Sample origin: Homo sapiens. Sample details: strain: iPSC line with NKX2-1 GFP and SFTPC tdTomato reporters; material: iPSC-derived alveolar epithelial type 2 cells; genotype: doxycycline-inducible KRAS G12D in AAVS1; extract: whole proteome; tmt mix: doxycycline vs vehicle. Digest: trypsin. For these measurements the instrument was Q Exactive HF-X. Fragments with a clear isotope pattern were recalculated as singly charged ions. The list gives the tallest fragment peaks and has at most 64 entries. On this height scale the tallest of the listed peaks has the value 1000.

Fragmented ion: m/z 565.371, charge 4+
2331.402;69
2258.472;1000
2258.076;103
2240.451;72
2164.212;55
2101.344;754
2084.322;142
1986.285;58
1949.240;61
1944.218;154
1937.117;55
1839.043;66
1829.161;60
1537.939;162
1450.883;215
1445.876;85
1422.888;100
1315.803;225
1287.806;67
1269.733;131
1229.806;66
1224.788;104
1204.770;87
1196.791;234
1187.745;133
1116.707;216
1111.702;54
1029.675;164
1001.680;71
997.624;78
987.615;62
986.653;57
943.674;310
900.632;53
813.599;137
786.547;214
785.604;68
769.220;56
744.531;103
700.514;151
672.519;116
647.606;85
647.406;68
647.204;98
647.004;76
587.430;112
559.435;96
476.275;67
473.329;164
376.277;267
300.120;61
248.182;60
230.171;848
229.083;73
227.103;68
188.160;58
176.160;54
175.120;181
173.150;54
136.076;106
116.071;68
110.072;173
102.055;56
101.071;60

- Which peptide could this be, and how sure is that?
  [TMT6plex]-K[TMT6plex]LLSESAQPLK[TMT6plex]K[TMT6plex], probability 99%

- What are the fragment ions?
  imm Q: 101.071
imm E: 102.055
intact tag: 230.171
y1: 376.277
a1: 559.435
b1: 587.430
a2: 672.519
b2: 700.514
a3: 785.604
b3: 813.599
b4: 900.632
y4: 943.674
a5: 1001.680
b5: 1029.675
b6: 1116.707
b7: 1187.745
y7: 1229.806
a8: 1287.806
b8: 1315.803
y9: 1445.876
parent: 2258.472